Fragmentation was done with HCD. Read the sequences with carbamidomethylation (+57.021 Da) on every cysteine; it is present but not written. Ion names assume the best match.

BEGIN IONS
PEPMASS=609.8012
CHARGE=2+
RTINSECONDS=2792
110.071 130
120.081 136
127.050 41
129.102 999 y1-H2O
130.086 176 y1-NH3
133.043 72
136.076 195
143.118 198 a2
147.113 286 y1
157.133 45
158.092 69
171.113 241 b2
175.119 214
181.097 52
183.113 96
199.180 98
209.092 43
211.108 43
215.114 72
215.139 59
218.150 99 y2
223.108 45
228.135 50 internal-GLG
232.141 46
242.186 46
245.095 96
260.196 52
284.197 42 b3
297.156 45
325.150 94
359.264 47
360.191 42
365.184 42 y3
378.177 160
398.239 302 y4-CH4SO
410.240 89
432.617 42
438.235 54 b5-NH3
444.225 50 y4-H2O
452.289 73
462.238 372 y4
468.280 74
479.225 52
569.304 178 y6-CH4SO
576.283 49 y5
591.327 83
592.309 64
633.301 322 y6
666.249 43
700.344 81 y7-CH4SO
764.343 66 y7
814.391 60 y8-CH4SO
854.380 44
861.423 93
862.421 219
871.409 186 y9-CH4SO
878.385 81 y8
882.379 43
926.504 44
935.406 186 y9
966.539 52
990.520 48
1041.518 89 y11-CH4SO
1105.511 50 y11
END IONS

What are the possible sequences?
IGLGNMGNPM[+15.9949]AK 0.99

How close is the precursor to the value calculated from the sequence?
Theoretical m/z 609.8021; mass error -1.5 ppm.

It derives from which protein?
3-hydroxyisobutyrate dehydrogenase, mitochondrial (HIBADH, P31937), residues 45 to 56.

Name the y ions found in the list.
y1, y2, y3, y4, y5, y6, y7, y8, y9 and y11.